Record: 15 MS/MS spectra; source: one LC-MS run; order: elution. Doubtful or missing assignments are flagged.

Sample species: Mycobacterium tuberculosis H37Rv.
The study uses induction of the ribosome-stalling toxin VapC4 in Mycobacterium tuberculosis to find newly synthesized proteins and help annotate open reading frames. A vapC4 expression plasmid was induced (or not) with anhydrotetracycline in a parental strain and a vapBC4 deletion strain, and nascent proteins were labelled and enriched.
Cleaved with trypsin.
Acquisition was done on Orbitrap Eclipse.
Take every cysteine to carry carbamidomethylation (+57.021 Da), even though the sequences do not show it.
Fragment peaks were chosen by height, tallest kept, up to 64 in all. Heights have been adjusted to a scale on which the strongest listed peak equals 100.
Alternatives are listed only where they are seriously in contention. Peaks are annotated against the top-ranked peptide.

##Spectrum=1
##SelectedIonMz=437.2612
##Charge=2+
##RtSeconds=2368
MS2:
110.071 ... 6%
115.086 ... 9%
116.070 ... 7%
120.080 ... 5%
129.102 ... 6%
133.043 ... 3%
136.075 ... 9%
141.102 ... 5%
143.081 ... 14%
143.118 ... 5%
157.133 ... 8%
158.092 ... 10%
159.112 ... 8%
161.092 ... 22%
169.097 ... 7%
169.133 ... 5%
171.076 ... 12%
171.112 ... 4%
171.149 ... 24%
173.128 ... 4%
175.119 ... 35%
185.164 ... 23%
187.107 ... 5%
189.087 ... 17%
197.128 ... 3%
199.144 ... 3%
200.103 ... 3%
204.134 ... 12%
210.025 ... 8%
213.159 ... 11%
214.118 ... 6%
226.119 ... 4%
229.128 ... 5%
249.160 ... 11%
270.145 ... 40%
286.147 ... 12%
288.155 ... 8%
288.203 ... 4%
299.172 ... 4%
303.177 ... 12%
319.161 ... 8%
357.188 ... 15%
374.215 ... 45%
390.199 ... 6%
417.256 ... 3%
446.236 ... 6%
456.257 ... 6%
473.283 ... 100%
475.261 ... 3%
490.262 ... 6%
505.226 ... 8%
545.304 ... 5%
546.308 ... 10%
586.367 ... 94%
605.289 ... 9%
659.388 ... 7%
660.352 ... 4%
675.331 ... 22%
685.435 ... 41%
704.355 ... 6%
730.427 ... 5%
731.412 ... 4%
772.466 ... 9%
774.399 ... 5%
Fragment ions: 175.119 [y1], 303.177 [y3], 374.215 [y4], 473.283 [y5], 586.367 [y6], 685.435 [y7], 772.466 [y8], 189.087 [b2], 288.155 [b3], 158.092 [y1-17], 229.128 [y2-17], 286.147 [y3-17], 357.188 [y4-17], 456.257 [y5-17], 171.076 [b2-18], 270.145 [b3-18], 161.092 [a2], 143.118 [int VA-28], 159.112 [int SV-28], 169.097 [int SV-18], 171.112 [int VA], 185.164 [int VI-28], 187.107 [int SV], 200.103 [int AGA], 213.159 [int VI], 299.172 [int VAGA]
Matches:
1. TSVIVAGAR (confidence 99%)

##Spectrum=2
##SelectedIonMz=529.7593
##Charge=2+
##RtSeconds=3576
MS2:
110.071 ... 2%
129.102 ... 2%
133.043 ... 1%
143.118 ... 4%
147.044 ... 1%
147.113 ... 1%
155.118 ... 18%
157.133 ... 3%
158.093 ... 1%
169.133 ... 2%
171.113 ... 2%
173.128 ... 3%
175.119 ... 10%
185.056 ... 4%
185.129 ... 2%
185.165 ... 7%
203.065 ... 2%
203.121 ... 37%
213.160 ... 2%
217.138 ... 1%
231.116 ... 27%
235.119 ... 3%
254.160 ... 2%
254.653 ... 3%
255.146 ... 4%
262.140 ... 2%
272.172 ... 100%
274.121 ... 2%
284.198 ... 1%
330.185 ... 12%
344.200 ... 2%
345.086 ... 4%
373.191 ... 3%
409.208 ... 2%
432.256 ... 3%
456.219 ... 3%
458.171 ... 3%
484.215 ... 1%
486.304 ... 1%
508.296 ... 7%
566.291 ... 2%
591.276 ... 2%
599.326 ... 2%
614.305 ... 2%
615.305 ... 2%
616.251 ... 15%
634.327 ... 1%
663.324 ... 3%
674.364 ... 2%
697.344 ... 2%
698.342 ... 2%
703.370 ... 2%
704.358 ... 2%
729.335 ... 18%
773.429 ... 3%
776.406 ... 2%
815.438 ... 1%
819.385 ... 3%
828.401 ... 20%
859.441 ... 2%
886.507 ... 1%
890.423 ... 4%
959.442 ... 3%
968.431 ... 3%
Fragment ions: 175.119 [y1], 272.172 [y2], 456.219 [y4], 616.251 [y5], 729.335 [y6], 828.401 [y7], 959.442 [y8], 231.116 [b2], 330.185 [b3], 158.093 [y1-17], 254.160 [y2-18], 255.146 [y2-17], 203.121 [a2], 185.056 [int SD(-18.01)], 185.165 [int VI-28], 213.160 [int VI], 274.121 [int IC], 344.200 [int MVI], 345.086 [int CSD(-18.01)], 373.191 [int VIC], 458.171 [int ICSD(-18.01)], 133.043 [immonium C(cam)]
Matches:
1. VMVICSD(-18.01)PR (confidence 55%)
2. VMVICS(-18.01)DPR (confidence 35%)
Same sequence; the site is what is uncertain.

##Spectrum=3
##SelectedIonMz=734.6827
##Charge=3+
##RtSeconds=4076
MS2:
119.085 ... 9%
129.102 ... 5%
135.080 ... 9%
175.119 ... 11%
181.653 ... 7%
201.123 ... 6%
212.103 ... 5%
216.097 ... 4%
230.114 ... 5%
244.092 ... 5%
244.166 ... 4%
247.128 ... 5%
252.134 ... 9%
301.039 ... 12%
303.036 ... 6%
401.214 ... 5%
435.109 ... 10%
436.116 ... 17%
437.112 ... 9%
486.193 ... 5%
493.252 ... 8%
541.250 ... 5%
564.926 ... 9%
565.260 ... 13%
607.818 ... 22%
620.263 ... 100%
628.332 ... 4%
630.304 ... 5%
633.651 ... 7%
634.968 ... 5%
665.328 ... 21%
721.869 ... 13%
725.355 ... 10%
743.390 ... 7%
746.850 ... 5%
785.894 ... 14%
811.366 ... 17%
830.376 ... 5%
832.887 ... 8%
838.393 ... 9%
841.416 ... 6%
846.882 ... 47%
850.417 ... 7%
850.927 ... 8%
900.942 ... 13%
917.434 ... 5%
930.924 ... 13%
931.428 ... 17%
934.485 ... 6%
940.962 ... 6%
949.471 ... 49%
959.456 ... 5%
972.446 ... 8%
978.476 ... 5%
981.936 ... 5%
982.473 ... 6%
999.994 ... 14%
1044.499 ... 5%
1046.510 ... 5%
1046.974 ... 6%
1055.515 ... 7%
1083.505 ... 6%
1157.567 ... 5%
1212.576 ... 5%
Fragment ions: no ion series assigned
Matches: none found

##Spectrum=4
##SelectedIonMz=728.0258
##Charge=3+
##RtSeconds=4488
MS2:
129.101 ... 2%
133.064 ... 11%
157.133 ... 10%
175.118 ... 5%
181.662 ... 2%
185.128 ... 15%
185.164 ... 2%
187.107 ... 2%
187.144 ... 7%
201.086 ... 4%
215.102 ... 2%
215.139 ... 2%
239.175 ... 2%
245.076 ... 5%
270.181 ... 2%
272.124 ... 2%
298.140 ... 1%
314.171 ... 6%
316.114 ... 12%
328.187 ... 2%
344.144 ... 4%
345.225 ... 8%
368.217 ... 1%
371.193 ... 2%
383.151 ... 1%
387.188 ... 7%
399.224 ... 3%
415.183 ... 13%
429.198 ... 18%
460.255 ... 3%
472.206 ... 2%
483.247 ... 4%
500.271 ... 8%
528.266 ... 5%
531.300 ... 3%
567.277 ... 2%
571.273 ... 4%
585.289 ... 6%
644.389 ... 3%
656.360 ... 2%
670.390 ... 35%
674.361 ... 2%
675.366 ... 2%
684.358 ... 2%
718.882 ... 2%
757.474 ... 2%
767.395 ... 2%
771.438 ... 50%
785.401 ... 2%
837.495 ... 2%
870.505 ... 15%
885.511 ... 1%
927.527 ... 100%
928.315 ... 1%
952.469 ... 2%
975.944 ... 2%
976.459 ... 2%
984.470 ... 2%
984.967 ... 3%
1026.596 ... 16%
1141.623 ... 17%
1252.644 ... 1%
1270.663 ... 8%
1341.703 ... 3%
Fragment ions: 175.118 [y1], 984.967 [y17^2], 571.273 [b5], 684.358 [b6], 975.944 [y17-18^2], 976.459 [y17-17^2], 185.164 [a2], 656.360 [a6]
Matches:
1. VLEDNLRSPSGVSYVM(+15.99)ENR selected as M+1 (confidence 30%)

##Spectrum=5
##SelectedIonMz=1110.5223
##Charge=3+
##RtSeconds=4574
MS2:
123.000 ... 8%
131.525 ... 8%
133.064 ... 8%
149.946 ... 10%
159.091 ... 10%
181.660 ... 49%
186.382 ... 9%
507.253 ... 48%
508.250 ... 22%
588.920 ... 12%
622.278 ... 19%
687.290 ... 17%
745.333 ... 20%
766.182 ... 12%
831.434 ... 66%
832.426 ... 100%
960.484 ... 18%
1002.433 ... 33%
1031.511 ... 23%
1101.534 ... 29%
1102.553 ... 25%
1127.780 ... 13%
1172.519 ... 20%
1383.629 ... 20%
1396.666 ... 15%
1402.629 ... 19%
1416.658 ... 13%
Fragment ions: 507.253 [y5], 622.278 [y6], 832.426 [y8], 960.484 [y9], 1031.511 [y10], 1102.553 [y11], 1416.658 [y14], 745.333 [b7], 1002.433 [b10], 1172.519 [b12], 1383.629 [b14-18], 159.091 [immonium W]
Matches:
1. TNSSFHAAGEVATQPAWGTGEQAAQPLN(+0.98)GSTSR (confidence 90%)

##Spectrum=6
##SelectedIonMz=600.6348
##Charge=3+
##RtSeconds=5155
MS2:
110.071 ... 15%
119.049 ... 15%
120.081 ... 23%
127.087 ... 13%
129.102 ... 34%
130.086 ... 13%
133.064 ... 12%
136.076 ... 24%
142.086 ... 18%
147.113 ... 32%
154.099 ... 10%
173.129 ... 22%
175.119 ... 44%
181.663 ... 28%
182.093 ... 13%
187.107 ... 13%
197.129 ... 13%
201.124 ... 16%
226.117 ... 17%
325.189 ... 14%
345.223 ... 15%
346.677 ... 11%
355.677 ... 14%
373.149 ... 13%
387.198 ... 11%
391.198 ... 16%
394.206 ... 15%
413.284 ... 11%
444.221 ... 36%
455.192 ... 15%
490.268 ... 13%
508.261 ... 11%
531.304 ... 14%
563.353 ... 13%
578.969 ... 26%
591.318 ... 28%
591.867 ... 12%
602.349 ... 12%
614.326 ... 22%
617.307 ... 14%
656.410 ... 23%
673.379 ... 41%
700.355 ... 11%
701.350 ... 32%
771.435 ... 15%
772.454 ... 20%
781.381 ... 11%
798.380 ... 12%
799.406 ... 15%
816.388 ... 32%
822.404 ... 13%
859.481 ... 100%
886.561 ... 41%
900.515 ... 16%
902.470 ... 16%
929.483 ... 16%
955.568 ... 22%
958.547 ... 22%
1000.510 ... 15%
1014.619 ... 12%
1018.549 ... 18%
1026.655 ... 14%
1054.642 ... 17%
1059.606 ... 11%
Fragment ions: 175.119 [y1], 387.198 [y3], 444.221 [y4], 614.326 [y6], 701.350 [y7], 816.388 [y8], 929.483 [y9], 1000.510 [y10], 799.406 [b8], 798.380 [y8-18], 182.093 [b2-18], 781.381 [b8-18], 325.189 [int GLGP]
Matches:
1. QADAQLTAALDSGLGPDR selected as M+1 (confidence 90%)

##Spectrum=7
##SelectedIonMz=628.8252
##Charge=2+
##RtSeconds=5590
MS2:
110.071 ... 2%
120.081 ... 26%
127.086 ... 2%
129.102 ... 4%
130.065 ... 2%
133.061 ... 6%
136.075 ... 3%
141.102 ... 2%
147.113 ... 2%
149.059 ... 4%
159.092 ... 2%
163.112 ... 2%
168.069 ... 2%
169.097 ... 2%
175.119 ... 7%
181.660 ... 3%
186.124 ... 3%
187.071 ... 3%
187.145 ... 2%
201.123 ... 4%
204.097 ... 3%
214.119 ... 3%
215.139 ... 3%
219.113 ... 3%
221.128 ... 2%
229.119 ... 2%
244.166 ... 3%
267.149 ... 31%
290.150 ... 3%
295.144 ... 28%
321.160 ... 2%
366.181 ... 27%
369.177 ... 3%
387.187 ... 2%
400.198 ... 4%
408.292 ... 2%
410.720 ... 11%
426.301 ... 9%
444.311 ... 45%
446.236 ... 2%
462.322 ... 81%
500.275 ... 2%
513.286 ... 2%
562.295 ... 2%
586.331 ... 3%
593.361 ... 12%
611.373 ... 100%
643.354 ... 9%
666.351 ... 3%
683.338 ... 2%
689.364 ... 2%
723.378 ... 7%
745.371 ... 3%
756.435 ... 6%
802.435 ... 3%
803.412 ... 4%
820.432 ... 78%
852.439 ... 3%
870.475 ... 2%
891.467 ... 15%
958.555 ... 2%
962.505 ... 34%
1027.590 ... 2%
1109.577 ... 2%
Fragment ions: 175.119 [y1], 666.351 [y5], 723.378 [y6], 820.432 [y7], 410.720 [y7^2], 891.467 [y8], 446.236 [y8^2], 962.505 [y9], 1109.577 [y10], 295.144 [b2], 366.181 [b3], 562.295 [y4-17], 803.412 [y7-17], 267.149 [a2], 141.102 [int AP-28], 169.097 [int AP], 187.145 [int TL-28], 215.139 [int TL], 219.113 [int FA], 290.150 [int FAA], 120.081 [immonium F], 159.092 [immonium W]
Matches:
1. FFAAPGSW(+3.99)TLR (confidence 85%)

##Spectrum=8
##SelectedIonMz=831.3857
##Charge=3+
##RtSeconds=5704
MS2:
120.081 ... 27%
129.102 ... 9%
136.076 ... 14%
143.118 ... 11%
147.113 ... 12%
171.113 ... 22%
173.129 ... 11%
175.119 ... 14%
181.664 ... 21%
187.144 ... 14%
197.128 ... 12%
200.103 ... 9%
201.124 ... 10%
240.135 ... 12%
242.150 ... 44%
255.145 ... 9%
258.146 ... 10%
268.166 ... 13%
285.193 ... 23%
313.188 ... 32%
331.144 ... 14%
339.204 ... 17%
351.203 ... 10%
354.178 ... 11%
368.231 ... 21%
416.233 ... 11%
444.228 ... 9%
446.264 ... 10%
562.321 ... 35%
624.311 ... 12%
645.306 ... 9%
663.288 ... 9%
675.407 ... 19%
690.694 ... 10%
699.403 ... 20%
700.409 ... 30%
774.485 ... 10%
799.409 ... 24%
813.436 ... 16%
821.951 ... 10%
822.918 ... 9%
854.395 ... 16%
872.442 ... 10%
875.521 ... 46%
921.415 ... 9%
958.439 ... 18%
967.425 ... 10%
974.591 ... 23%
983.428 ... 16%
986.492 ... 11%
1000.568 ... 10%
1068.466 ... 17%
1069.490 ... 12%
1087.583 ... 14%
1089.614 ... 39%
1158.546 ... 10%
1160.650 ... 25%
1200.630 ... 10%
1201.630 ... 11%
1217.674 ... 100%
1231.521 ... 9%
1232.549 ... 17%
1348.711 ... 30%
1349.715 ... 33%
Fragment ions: 147.113 [y1], 663.288 [y6], 967.425 [y8], 1068.466 [y9], 1231.521 [y10], 983.428 [y18^2], 171.113 [b2], 258.146 [b3], 129.102 [y1-18], 240.135 [b3-18], 339.204 [b4-18], 143.118 [a2], 136.076 [immonium Y]
Matches:
1. GISVVAPAGGAYSMYTNW(+3.99)EQDGSK (confidence 40%)

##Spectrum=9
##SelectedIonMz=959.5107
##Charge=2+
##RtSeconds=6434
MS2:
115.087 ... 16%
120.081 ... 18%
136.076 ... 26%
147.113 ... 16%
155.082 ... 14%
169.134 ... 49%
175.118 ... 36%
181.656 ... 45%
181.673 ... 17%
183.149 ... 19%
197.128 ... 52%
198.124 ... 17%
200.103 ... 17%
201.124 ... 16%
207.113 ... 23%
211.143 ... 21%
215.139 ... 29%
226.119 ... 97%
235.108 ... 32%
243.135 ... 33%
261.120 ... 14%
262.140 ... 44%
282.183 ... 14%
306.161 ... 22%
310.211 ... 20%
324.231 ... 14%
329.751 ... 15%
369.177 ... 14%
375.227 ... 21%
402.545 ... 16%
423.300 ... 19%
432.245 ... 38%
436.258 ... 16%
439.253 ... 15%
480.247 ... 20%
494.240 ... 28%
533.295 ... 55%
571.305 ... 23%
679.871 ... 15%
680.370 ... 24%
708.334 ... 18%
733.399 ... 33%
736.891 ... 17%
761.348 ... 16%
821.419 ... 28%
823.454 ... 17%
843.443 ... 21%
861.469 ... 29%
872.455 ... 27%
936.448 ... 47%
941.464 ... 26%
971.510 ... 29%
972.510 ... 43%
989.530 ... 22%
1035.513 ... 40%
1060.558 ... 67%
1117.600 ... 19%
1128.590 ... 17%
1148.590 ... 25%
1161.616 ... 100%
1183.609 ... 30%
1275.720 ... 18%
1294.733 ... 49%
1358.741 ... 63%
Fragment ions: 175.118 [y1], 494.240 [y4], 708.334 [y6], 821.419 [y7], 936.448 [y8], 1035.513 [y9], 1148.590 [y10], 1358.741 [y12], 679.871 [y12^2], 235.108 [b2], 971.510 [y9-64], 1294.733 [y12-64], 207.113 [a2], 324.231 [int PLL], 423.300 [int PLLV], 436.258 [int PQPL], 136.076 [immonium Y], 680.370 [y12^2 13C], 972.510 [y9-64 13C]
Matches:
1. YAVPQPLLVDIVDTM(+15.99)AR selected as M+1 (confidence 98%)

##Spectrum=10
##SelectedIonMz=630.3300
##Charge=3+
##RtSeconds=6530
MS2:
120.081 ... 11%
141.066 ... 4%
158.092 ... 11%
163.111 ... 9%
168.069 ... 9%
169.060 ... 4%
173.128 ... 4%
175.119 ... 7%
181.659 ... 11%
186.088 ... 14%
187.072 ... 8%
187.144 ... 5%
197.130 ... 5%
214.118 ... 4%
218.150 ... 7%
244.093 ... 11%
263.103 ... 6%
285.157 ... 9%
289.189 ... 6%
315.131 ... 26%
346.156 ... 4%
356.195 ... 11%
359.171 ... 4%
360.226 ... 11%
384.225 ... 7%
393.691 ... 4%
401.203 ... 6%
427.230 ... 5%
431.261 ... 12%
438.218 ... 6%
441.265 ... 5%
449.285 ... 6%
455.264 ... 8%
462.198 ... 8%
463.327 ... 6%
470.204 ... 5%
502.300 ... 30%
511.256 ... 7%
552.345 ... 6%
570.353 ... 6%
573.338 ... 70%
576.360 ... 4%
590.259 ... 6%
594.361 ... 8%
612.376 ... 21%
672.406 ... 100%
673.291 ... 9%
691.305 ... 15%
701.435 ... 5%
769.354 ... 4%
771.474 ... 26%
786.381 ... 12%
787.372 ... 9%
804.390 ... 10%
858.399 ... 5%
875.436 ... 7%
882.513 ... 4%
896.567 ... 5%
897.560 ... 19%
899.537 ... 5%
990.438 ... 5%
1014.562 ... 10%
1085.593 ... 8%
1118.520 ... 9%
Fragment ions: 218.150 [y2], 289.189 [y3], 360.226 [y4], 431.261 [y5], 502.300 [y6], 573.338 [y7], 672.406 [y8], 771.474 [y9], 899.537 [y10], 1014.562 [y11], 1085.593 [y12], 186.088 [b2], 315.131 [b3], 462.198 [b4], 590.259 [b5], 691.305 [b6], 804.390 [b7], 875.436 [b8], 1118.520 [b10], 882.513 [y10-17], 169.060 [b2-17], 673.291 [b6-18], 786.381 [b7-18], 787.372 [b7-17], 858.399 [b8-17], 158.092 [a2], 187.072 [int AD], 214.118 [int AAA], 244.093 [int DQ], 285.157 [int AAAA], 401.203 [int TLAD], 120.081 [immonium F]
Matches:
1. NAEFQTLADQVVAAAAAAK (confidence 99%)

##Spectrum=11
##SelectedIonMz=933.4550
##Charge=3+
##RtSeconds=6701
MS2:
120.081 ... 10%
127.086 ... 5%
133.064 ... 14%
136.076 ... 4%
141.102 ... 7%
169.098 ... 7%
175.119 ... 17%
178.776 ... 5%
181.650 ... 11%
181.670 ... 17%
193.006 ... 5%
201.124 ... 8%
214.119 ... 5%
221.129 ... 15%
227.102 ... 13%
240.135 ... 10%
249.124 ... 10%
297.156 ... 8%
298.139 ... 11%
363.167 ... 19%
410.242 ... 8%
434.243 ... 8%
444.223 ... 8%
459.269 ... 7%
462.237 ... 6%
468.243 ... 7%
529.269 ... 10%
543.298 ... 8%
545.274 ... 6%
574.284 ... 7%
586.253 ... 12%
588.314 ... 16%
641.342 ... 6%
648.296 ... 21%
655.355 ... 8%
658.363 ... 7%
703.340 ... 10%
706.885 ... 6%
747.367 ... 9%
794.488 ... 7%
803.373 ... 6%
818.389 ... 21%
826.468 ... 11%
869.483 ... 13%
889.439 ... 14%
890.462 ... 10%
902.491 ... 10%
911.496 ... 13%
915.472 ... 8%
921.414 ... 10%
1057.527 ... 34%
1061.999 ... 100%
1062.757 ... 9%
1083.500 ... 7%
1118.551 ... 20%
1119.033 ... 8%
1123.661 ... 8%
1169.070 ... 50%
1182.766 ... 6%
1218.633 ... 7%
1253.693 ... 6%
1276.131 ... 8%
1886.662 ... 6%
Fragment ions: 175.119 [y1], 459.269 [y4], 588.314 [y5], 921.414 [y15^2], 1061.999 [y18^2], 1118.551 [y19^2], 1169.070 [y20^2], 249.124 [b2], 363.167 [b3], 462.237 [b4], 444.223 [b4-18], 545.274 [b5-18], 658.363 [b6-18], 221.129 [a2], 434.243 [a4], 120.081 [immonium F], 136.076 [immonium Y]
Matches:
1. TFNVTIPAIPYEQLEELDDEGQVR plus a sodium ion in place of a proton (+21.982 Da), site not determined (confidence 40%)

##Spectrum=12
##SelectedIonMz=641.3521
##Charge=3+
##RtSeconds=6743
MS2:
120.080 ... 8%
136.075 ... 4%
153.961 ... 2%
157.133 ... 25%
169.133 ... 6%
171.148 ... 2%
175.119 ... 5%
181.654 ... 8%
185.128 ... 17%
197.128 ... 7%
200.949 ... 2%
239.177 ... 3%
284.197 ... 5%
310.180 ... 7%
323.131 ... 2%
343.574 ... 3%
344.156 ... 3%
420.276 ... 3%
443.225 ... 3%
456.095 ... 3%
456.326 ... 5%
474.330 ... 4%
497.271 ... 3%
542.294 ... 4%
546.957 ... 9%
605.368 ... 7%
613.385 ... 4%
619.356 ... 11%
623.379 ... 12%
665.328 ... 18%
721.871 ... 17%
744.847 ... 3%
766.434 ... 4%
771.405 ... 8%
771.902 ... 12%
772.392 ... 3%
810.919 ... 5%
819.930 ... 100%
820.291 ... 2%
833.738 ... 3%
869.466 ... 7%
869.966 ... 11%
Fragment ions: 175.119 [y1], 619.356 [y5], 310.180 [y5^2], 766.434 [y6], 665.328 [y11^2], 721.871 [y12^2], 771.405 [y13^2], 819.930 [y14^2], 546.957 [y14^3], 869.466 [y15^2], 185.128 [b2], 284.197 [b3], 810.919 [y14-18^2], 157.133 [a2], 169.133 [int VP-28], 197.128 [int VP], 120.080 [immonium F], 136.075 [immonium Y], 771.902 [y13^2 13C], 869.966 [y15^2 13C]
Matches:
1. ALVPVLPSVEEFPYAIR with a sodium ion in place of a proton (+21.982 Da); the site is not settled (confidence 90%)

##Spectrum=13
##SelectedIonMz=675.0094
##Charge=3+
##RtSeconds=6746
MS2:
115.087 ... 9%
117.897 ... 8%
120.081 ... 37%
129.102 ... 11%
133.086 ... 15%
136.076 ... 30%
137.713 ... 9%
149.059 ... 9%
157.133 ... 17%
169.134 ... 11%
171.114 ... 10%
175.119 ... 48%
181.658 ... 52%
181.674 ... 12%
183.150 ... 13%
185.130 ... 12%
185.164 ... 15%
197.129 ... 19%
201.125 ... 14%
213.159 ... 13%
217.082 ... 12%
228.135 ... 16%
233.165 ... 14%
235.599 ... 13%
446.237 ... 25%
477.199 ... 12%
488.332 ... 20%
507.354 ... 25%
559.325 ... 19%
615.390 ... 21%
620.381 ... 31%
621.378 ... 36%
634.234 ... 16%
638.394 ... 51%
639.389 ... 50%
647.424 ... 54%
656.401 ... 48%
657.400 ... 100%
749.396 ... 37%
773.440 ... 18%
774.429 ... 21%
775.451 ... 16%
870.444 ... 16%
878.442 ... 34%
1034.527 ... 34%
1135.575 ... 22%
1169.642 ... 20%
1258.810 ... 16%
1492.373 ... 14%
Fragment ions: 175.119 [y1], 446.237 [y4], 559.325 [y5], 749.396 [y6], 878.442 [y7], 1034.527 [y9], 1135.575 [y10], 870.444 [b9-18], 115.087 [a2], 120.081 [immonium F]
Matches:
1. AAADTPTLFTGVEW(+3.99)LEAAR (confidence 40%)

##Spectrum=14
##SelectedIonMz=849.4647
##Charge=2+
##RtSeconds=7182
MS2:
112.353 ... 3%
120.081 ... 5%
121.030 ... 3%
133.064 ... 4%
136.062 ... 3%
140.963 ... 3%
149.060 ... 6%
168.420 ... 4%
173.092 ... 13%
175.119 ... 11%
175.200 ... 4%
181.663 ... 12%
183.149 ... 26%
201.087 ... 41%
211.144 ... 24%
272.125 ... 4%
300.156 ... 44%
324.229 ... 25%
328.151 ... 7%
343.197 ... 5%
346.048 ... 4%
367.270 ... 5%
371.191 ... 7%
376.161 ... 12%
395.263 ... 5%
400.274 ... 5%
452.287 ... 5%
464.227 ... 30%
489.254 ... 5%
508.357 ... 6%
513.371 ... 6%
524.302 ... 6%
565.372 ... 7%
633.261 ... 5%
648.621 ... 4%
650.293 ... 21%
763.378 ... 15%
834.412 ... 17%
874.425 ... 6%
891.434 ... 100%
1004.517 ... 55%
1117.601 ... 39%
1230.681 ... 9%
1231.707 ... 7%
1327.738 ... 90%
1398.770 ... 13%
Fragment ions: 175.119 [y1], 464.227 [y3], 650.293 [y5], 763.378 [y6], 834.412 [y7], 891.434 [y8], 1004.517 [y9], 1117.601 [y10], 1230.681 [y11], 1327.738 [y12], 1398.770 [y13], 201.087 [b2], 300.156 [b3], 371.191 [b4], 376.161 [y2-17], 633.261 [y5-17], 173.092 [a2], 343.197 [a4], 183.149 [int PI-28], 211.144 [int PI], 324.229 [int PIL], 395.263 [int APIL], 565.372 [int PILLGA]
Matches:
1. AEVAPILLGAIADAW(+31.99)R (confidence 90%)

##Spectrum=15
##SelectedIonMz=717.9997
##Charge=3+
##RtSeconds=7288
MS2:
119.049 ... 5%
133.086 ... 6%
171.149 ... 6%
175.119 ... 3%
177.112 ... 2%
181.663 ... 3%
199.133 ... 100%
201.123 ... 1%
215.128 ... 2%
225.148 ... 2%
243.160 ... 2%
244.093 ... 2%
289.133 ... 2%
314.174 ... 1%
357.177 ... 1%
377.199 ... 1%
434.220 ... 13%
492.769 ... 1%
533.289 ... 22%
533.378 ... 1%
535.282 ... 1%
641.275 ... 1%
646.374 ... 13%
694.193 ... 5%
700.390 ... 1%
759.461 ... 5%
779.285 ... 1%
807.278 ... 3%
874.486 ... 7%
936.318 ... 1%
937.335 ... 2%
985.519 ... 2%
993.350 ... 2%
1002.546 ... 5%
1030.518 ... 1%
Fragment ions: 175.119 [y1], 377.199 [y3], 434.220 [y4], 533.289 [y5], 646.374 [y6], 759.461 [y7], 874.486 [y8], 1002.546 [y9], 314.174 [b3], 694.193 [b6], 807.278 [b7], 936.318 [b8], 289.133 [y2-17], 985.519 [y9-17], 492.769 [y9-18^2], 171.149 [a2], 779.285 [a7], 357.177 [int LQD]
Matches:
1. VVDPDDIETLQDLIVGAMR and an iron(III) ion in place of three protons (+52.911 Da), position not fixed by the fragments (confidence 90%)